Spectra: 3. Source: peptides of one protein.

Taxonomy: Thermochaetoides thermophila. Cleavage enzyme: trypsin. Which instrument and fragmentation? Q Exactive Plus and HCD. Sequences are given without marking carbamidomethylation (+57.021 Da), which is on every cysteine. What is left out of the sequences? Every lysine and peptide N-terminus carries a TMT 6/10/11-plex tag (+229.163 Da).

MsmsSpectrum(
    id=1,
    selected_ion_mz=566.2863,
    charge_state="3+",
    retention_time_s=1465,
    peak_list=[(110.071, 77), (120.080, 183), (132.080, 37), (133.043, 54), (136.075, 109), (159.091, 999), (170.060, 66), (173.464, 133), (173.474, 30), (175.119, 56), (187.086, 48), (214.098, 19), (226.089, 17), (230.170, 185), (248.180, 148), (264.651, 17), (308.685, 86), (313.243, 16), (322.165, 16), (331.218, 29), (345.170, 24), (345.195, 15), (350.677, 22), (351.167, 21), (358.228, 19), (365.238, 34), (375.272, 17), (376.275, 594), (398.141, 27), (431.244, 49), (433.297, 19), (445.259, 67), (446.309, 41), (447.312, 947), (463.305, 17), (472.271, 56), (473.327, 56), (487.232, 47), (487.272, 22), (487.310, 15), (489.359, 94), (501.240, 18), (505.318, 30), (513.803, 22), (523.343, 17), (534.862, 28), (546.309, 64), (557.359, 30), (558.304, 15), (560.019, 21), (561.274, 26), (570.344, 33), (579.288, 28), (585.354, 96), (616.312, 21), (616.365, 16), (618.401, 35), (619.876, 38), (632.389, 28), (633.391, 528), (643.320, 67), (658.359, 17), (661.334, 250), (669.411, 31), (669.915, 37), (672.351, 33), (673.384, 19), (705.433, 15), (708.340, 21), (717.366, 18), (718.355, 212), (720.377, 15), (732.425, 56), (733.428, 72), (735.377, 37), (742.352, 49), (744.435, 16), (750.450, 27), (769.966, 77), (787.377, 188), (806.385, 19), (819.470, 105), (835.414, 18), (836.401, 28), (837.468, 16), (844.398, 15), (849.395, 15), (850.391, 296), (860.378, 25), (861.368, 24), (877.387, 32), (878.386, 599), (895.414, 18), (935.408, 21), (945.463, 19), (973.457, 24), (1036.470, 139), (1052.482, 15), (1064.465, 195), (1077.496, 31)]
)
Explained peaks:
y1	376.275
y2	447.312
y3	633.391
y4	819.470
b1	331.218
b2	445.259
b3	546.309
b4	661.334
b5	718.355
b6	878.386
b7	1064.465
y3-NH3	616.365
y3-NH3++	308.685
b4-H2O	643.320
b6-H2O	860.378
a6	850.391
a7	1036.470
Imm-C(cam)	133.043
Imm-W	159.091
intact tag	230.170
Best hit: TNTDGCWWAK
Confidence in the match: firm, 99%

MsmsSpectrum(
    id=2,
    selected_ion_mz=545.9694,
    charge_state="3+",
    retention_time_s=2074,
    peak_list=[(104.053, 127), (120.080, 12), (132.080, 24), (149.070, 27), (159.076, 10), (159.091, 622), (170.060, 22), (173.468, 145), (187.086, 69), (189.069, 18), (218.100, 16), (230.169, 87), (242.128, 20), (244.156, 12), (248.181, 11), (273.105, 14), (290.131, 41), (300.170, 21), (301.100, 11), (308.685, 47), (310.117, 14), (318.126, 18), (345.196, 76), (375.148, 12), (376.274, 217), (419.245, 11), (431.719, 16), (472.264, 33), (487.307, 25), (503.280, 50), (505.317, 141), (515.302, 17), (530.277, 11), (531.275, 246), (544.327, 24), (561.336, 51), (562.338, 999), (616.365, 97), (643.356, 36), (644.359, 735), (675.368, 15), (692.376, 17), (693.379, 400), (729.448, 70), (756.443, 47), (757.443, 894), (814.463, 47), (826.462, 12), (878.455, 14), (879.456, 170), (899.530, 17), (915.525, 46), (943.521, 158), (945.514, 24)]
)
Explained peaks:
y1	376.274
y2	505.317
y3	562.338
y4	693.379
y5	879.456
b1	345.196
b2	531.275
b3	644.359
b4	757.443
b5	943.521
y2-H2O	487.307
y2-H2O++	244.156
y3-H2O	544.327
y4-H2O	675.368
y5-NH3++	431.719
a2	503.280
a3	616.365
a4	729.448
a5	915.525
internal MG	189.069
internal WM-CO	290.131
internal WL	300.170
internal WM	318.126
internal WMG	375.148
Imm-M	104.053
Imm-W	159.091
intact tag	230.169
Best hit: DWLIWMGEK
Confidence in the match: firm, 99%

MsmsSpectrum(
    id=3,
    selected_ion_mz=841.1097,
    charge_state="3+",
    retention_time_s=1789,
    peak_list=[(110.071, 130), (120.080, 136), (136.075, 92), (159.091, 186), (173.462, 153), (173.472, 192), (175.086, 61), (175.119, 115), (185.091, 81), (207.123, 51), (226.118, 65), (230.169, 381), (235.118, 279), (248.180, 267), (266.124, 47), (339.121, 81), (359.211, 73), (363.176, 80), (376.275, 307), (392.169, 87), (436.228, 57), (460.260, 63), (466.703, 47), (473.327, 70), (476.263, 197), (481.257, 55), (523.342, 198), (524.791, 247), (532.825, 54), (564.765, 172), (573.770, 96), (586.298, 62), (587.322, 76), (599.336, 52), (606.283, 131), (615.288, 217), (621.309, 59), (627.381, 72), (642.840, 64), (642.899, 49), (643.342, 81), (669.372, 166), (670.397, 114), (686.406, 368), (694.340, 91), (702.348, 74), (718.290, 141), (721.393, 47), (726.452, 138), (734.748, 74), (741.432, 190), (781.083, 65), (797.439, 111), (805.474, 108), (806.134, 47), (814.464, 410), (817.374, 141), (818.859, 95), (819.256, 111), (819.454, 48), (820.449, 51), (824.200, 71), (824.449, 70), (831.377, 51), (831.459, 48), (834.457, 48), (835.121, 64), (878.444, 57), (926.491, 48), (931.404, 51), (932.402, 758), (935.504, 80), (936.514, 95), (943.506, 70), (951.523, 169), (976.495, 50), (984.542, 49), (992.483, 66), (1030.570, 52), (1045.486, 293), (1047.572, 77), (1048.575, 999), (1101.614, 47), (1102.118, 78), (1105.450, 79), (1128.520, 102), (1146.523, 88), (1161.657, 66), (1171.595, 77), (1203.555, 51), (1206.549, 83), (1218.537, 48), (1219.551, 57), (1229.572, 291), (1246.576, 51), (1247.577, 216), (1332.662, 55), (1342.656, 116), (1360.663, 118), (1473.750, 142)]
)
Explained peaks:
y1	376.275
y2	523.342
y3	686.406
y4	814.464
y5	951.523
y5++	476.263
y6	1048.575
y6++	524.791
y7	1161.657
b1	359.211
b3	587.322
b4	702.348
b5	817.374
b6	932.402
b7	1045.486
b8	1146.523
b9	1247.577
b10	1360.663
b11	1473.750
y3-NH3	669.372
y4-NH3	797.439
b8-H2O	1128.520
b9-H2O	1229.572
b10-H2O	1342.656
a10	1332.662
internal PH-CO	207.123
internal PH	235.118
internal HQ	266.124
internal PHQ	363.176
Imm-H	110.071
Imm-F	120.080
Imm-Y	136.075
intact tag	230.169
Best hit: ELDDDDITTIIPHQYFK
Confidence in the match: firm, 99%

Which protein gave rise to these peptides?
Vacuolar protein sorting/targeting protein 10 (CTHT_0009300, G0S0A2, Chaetomium thermophilum).